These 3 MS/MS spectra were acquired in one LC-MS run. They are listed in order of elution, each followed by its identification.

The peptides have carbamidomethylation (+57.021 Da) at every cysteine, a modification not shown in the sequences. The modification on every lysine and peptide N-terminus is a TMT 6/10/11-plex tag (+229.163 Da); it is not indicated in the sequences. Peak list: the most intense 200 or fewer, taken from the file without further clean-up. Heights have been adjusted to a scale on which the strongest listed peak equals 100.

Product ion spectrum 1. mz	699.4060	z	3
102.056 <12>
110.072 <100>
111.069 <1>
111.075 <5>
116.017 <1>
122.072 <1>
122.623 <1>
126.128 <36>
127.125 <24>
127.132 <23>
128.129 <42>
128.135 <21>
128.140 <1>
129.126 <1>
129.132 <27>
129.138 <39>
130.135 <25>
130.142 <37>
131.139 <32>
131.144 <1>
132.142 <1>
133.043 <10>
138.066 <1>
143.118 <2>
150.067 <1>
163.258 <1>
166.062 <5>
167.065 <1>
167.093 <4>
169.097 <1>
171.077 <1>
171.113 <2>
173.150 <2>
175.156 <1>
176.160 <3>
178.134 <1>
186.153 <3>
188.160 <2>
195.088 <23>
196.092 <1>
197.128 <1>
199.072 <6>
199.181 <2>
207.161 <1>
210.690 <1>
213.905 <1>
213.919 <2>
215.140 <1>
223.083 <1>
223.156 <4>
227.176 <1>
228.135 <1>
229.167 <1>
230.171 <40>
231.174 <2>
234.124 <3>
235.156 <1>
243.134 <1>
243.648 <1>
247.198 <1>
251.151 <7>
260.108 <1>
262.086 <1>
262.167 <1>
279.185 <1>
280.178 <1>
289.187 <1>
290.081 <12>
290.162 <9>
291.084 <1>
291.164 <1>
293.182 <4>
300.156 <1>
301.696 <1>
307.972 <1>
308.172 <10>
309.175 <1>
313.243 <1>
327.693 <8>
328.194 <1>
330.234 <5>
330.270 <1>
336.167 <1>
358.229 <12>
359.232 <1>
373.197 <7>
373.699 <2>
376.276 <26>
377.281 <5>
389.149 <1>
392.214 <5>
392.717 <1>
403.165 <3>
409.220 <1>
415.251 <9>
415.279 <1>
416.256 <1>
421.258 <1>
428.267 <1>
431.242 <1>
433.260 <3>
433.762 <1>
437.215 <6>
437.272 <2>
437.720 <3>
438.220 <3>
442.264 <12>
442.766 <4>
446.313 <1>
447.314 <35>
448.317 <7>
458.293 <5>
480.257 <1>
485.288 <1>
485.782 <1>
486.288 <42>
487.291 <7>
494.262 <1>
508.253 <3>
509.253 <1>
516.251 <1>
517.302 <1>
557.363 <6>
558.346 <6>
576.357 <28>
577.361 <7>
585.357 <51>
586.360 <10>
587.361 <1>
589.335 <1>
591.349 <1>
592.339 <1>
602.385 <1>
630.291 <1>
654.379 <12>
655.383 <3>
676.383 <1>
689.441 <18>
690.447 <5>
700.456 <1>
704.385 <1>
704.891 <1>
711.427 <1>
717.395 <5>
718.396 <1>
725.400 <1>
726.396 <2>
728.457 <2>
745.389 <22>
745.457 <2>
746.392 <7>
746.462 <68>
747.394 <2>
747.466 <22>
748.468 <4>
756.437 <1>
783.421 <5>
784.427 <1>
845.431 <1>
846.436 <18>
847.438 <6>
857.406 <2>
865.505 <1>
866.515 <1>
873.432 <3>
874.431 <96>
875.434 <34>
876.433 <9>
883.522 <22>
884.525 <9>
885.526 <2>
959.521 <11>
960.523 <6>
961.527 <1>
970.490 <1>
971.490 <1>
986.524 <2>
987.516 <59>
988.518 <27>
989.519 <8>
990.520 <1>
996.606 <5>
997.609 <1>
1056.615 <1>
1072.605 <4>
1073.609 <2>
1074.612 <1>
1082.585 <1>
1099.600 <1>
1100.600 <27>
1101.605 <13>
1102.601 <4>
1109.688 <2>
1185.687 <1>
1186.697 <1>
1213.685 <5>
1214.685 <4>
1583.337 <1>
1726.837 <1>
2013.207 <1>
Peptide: QGAVCELLIHGLEAK, probability 99%
PTMs: only the fixed ones
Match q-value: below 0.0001
Peak labels:
mz,ion
102.056,imm. E
110.072,imm. H
111.075,imm. H M+1
126.128,reporter
127.125,reporter
127.132,reporter
128.129,reporter
128.135,reporter
128.140,reporter
129.126,reporter
129.132,reporter
129.138,reporter
130.135,reporter
130.142,reporter
131.139,reporter
131.144,reporter
132.142,reporter M+1
133.043,imm. C(cam)
143.118,internal-AV-CO
167.093,internal-HG-CO
171.113,internal-AV
195.088,internal-HG
196.092,internal-HG M+1
199.181,internal-LL-CO
215.140,internal-EL-CO
223.156,internal-IH-CO
227.176,internal-LL
228.135,internal-GAV
230.171,cleaved tag
231.174,cleaved tag M+1
243.134,internal-EL
251.151,internal-IH
260.108,internal-VC
262.086,internal-CE-CO
290.081,internal-CE
291.084,internal-CE M+1
300.156,internal-GLE
308.172,internal-IHG
309.175,internal-IHG M+1
330.234,a1
358.229,b1
359.232,b1 M+1
376.276,y1
377.281,y1 M+1
389.149,internal-VCE
403.165,internal-CEL
415.251,b2
416.256,b2 M+1
421.258,internal-LIHG
433.260,y6-H2O++
433.762,y6-H2O++ M+1
437.215,internal-HGLE
438.220,internal-HGLE M+1
442.264,y6++
442.766,y6++ M+1
447.314,y2
448.317,y2 M+1
458.293,a3
486.288,b3
487.291,b3 M+1
516.251,internal-CELL
557.363,a4
558.346,y3-H2O
576.357,y3
577.361,y3 M+1
585.357,b4
586.360,b4 M+1
587.361,b4 M+2
689.441,y4
690.447,y4 M+1
704.385,b11++
704.891,b11++ M+1
717.395,a5
718.396,a5 M+1
728.457,y5-H2O
745.389,b5
746.392,b5 M+1
746.462,y5
747.394,b5 M+2
747.466,y5 M+1
748.468,y5 M+2
846.436,a6
847.438,a6 M+1
857.406,b6-NH3
865.505,y6-H2O
866.515,y6-H2O M+1
874.431,b6
875.434,b6 M+1
876.433,b6 M+2
883.522,y6
884.525,y6 M+1
885.526,y6 M+2
959.521,a7
960.523,a7 M+1
961.527,a7 M+2
970.490,b7-NH3
971.490,b7-NH3 M+1
987.516,b7
988.518,b7 M+1
989.519,b7 M+2
990.520,b7 M+3
996.606,y7
997.609,y7 M+1
1072.605,a8
1073.609,a8 M+1
1074.612,a8 M+2
1082.585,b8-H2O
1100.600,b8
1101.605,b8 M+1
1102.601,b8 M+2
1109.688,y8
1185.687,a9
1186.697,a9 M+1
1213.685,b9
1214.685,b9 M+1

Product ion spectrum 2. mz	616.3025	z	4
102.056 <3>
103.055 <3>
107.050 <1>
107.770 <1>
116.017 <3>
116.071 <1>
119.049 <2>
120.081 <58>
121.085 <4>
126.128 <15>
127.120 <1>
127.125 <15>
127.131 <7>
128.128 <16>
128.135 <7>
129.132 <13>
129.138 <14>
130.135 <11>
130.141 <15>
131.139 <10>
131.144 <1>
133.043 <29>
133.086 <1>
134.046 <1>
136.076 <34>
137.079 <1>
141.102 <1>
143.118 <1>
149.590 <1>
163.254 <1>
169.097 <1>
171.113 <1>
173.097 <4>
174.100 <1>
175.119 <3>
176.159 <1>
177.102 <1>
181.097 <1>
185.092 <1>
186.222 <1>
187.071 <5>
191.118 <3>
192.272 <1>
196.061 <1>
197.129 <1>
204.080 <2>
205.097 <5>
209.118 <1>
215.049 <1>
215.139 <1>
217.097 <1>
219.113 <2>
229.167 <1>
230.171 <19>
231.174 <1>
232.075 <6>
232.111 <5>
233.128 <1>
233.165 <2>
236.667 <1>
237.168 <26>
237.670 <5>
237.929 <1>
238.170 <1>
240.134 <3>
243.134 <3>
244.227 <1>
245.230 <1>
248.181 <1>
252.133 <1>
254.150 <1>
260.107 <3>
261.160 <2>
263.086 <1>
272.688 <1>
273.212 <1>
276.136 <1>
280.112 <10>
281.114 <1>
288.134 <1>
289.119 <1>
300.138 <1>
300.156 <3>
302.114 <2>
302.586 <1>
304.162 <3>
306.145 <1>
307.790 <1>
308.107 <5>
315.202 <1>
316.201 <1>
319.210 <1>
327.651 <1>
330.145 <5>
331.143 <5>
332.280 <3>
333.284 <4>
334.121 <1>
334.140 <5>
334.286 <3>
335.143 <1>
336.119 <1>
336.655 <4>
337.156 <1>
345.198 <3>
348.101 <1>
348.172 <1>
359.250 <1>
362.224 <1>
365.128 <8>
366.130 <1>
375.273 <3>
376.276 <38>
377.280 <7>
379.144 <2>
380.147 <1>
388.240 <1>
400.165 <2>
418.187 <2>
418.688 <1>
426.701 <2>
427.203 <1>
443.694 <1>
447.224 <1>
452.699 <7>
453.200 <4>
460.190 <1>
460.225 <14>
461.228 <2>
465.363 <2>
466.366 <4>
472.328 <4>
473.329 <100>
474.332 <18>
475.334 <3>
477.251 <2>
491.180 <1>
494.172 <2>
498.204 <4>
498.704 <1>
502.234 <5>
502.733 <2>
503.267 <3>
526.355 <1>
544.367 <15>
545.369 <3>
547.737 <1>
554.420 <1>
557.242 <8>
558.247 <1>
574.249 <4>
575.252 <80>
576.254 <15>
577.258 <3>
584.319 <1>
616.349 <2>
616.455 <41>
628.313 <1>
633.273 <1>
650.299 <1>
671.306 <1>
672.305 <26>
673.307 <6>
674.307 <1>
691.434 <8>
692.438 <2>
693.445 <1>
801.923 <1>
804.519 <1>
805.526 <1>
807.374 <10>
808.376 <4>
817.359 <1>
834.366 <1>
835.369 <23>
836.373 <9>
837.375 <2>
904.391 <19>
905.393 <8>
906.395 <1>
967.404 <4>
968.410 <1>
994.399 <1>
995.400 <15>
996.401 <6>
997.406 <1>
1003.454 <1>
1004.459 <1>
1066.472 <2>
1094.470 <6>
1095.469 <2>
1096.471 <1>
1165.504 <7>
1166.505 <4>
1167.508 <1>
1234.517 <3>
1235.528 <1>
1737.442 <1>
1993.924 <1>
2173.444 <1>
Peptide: DDDPYCVACFGELFAPK, probability 99%
PTMs: only the fixed ones
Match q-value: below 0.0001
Peak labels:
mz,ion
102.056,imm. E
120.081,imm. F
121.085,imm. F M+1
126.128,reporter
127.120,reporter
127.125,reporter
127.131,reporter
128.128,reporter
128.135,reporter
129.132,reporter
129.138,reporter
130.135,reporter
130.141,reporter
131.139,reporter
131.144,reporter
133.043,imm. C(cam)
134.046,imm. C(cam) M+1
136.076,imm. Y
137.079,imm. Y M+1
141.102,internal-AP-CO
143.118,internal-VA-CO
169.097,internal-AP
171.113,internal-VA
177.102,internal-FG-CO
187.071,internal-GE
191.118,internal-FA-CO
204.080,internal-AC-CO
205.097,internal-FG
215.139,internal-EL-CO
219.113,internal-FA
230.171,cleaved tag
231.174,cleaved tag M+1
232.075,internal-AC
232.111,internal-CV-CO
233.165,internal-LF-CO
237.168,y2++
237.670,y2++ M+1
238.170,y2++ M+2
243.134,internal-EL
260.107,internal-CV
261.160,internal-LF
272.688,y3++
280.112,internal-CF-CO
281.114,internal-CF-CO M+1
300.156,internal-GEL
308.107,internal-CF
331.143,internal-CVA
334.140,internal-FGE
335.143,internal-FGE M+1
345.198,b1
359.250,y1-NH3
365.128,internal-CFG
366.130,internal-CFG M+1
376.276,y1
377.280,y1 M+1
379.144,internal-ACF
380.147,internal-ACF M+1
447.224,internal-FGEL
460.225,b2
461.228,b2 M+1
473.329,y2
474.332,y2 M+1
475.334,y2 M+2
491.180,internal-DDPY
494.172,internal-CFGE
526.355,y3-H2O
544.367,y3
545.369,y3 M+1
557.242,b3-H2O
558.247,b3-H2O M+1
575.252,b3
576.254,b3 M+1
577.258,b3 M+2
672.305,b4
673.307,b4 M+1
674.307,b4 M+2
691.434,y4
692.438,y4 M+1
693.445,y4 M+2
804.519,y5
805.526,y5 M+1
807.374,a5
808.376,a5 M+1
817.359,b5-H2O
835.369,b5
836.373,b5 M+1
837.375,b5 M+2
967.404,a6
968.410,a6 M+1
995.400,b6
996.401,b6 M+1
997.406,b6 M+2
1066.472,a7
1094.470,b7
1095.469,b7 M+1
1096.471,b7 M+2
1165.504,b8
1166.505,b8 M+1
1167.508,b8 M+2

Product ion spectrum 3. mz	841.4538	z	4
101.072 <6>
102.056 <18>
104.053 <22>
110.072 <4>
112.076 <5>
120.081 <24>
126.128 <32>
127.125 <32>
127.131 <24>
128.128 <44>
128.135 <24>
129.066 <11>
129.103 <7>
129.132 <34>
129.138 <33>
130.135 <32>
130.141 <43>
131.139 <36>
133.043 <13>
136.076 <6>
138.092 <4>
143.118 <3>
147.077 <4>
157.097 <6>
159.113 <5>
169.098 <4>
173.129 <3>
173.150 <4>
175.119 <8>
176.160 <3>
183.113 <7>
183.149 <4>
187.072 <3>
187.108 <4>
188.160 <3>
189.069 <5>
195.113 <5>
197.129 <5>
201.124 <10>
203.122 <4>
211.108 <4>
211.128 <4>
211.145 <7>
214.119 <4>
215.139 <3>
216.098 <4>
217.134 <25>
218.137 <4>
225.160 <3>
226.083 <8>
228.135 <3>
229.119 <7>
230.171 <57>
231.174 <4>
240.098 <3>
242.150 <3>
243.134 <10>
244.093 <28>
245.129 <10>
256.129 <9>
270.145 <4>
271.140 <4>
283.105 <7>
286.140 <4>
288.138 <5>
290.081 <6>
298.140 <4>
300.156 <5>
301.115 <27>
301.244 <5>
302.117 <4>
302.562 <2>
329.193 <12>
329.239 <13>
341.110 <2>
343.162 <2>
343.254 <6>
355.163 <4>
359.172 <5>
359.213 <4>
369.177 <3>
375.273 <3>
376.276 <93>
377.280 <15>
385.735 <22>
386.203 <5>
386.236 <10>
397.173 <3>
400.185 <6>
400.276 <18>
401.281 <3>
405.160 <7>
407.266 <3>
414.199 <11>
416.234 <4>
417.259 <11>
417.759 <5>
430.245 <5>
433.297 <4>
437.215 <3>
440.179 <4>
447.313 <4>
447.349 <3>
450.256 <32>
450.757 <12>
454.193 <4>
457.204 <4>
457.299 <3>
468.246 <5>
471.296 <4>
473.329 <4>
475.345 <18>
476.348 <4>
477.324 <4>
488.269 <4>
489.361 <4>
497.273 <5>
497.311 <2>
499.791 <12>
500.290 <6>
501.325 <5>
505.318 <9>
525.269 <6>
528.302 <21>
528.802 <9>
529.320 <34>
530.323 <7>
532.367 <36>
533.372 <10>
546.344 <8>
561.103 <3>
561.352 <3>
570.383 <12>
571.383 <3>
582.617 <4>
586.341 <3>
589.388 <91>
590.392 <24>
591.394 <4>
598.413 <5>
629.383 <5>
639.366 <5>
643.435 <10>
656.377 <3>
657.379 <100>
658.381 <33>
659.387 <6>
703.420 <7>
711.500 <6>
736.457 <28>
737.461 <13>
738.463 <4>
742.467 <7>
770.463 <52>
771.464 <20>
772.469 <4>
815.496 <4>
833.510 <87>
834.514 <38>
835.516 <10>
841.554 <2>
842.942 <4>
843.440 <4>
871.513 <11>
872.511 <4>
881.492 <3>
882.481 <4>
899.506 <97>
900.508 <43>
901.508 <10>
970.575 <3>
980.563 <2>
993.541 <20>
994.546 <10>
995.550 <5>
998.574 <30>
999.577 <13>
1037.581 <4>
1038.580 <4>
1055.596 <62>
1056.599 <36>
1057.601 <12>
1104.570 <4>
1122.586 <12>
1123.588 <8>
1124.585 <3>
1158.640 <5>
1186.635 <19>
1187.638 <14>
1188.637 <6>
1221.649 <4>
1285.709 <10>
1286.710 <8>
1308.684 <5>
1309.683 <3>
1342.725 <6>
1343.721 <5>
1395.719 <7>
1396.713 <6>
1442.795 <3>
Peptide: VAEQLEVGMVGVNEGLISSVECPFGGVK, probability 99%
PTMs: only the fixed ones
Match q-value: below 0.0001
Peak labels:
mz,ion
101.072,imm. Q
102.056,imm. E
104.053,imm. M
120.081,imm. F
126.128,reporter
127.125,reporter
127.131,reporter
128.128,reporter
128.135,reporter
129.103,internal-VG-CO
129.132,reporter
129.138,reporter
130.135,reporter
130.141,reporter
131.139,reporter
133.043,imm. C(cam)
157.097,internal-VG
159.113,internal-SV-CO
169.098,internal-SV-H2O
173.129,internal-IS-CO
183.113,internal-IS-H2O
187.072,internal-EG
187.108,internal-SV
189.069,internal-GM
201.124,internal-IS
211.108,internal-EV-H2O
214.119,internal-VN
215.139,internal-LE-CO
216.098,internal-NE-CO
217.134,internal-PF-CO
218.137,internal-PF-CO M+1
226.083,internal-NE-H2O
229.119,internal-EV
230.171,cleaved tag
231.174,cleaved tag M+1
242.150,internal-QL
243.134,internal-LE
244.093,internal-NE
245.129,internal-PF
271.140,internal-GVN
283.105,internal-NEG-H2O
286.140,internal-EVG
288.138,internal-VGM
290.081,internal-EC
300.156,internal-EGL
301.115,internal-NEG
301.244,a1
302.117,internal-NEG M+1
329.239,b1
343.162,internal-VNE
359.172,internal-PFGG
376.276,y1
377.280,y1 M+1
400.185,internal-GVNE
400.276,b2
401.281,b2 M+1
405.160,internal-CPF
414.199,internal-NEGL
417.259,y6++
417.759,y6++ M+1
475.345,y2
476.348,y2 M+1
497.273,y7++
501.325,a3
529.320,b3
530.323,b3 M+1
532.367,y3
533.372,y3 M+1
589.388,y4
590.392,y4 M+1
591.394,y4 M+2
629.383,a4
639.366,b4-H2O
657.379,b4
658.381,b4 M+1
659.387,b4 M+2
736.457,y5
737.461,y5 M+1
738.463,y5 M+2
742.467,a5
770.463,b5
771.464,b5 M+1
772.469,b5 M+2
833.510,y6
834.514,y6 M+1
835.516,y6 M+2
871.513,a6
872.511,a6 M+1
881.492,b6-H2O
882.481,b6-NH3
899.506,b6
900.508,b6 M+1
901.508,b6 M+2
970.575,a7
980.563,b7-H2O
993.541,y7
994.546,y7 M+1
995.550,y7 M+2
998.574,b7
999.577,b7 M+1
1037.581,b8-H2O
1038.580,b8-H2O M+1
1055.596,b8
1056.599,b8 M+1
1057.601,b8 M+2
1104.570,y8-H2O
1122.586,y8
1123.588,y8 M+1
1124.585,y8 M+2
1158.640,a9
1186.635,b9
1187.638,b9 M+1
1188.637,b9 M+2
1221.649,y9
1285.709,b10
1286.710,b10 M+1
1308.684,y10
1309.683,y10 M+1
1342.725,b11
1343.721,b11 M+1
1395.719,y11
1396.713,y11 M+1

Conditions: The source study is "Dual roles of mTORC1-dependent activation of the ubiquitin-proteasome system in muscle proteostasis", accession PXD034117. Origin (species): Mus musculus. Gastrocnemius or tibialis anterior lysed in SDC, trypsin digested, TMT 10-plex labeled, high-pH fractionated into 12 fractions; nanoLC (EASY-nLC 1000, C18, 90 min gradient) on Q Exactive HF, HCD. Recorded for this sample: material: skeletal muscle. Digested with trypsin. The mass spectrometer used for acquisition was Q Exactive HF.